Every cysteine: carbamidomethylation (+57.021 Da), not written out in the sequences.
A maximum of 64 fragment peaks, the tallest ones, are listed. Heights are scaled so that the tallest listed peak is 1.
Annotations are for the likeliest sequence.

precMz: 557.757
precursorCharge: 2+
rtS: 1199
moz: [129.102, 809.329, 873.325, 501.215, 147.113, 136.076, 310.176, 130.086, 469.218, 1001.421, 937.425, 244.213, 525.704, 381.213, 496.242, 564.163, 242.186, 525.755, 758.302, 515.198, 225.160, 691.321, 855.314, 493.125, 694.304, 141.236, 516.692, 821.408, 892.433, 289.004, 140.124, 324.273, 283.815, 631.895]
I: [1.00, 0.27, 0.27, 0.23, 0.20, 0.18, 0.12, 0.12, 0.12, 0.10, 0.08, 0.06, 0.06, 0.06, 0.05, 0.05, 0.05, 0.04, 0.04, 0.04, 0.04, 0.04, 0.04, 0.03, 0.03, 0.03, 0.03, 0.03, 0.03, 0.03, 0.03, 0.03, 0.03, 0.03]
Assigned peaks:
- y1, 147.113
- y2, 310.176
- y3, 381.213
- y4, 496.242
- y6, 758.302
- y7, 873.325
- y8, 1001.421
- y8 2+, 501.215
- b2, 242.186
- y1-H2O, 129.102
- y1-NH3, 130.086
- y6-CH4SO, 694.304
- y7-CH4SO, 809.329
- y7-H2O, 855.314
- y8-CH4SO, 937.425
- y8-CH4SO 2+, 469.218
- b2-NH3, 225.160
- precursor-CH4SO 2+, 525.755
- internal DM[Oxidation]DD, 493.125
- immonium Y, 136.076
Interpretation: IKDM[Oxidation]DDAYK (99%)
Elemental formula: C47H75N11O18S | Theoretical neutral mass: 1113.5012 Da | Bonds covered: 7 of 8 | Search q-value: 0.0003 | Source protein: Type A flavoprotein, putative (EHI_096710, B1N2F9) | Protein positions: 188-196 | Taxon: Entamoeba histolytica | Measured neutral mass: 1113.499 Da

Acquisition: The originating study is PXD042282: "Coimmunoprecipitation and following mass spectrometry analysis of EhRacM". Sample origin: Entamoeba histolytica HM-1:IMSS. Recorded for this sample: strain: HM-1:IMSS; material: trophozoites; genotype: HA-EhRacM overexpression; treatment: DSP crosslinking; medium: BIS medium; extract: anti-HA co-immunoprecipitation eluate. Proteins were proteolysed with trypsin. MS/MS acquired on Orbitrap Fusion Lumos.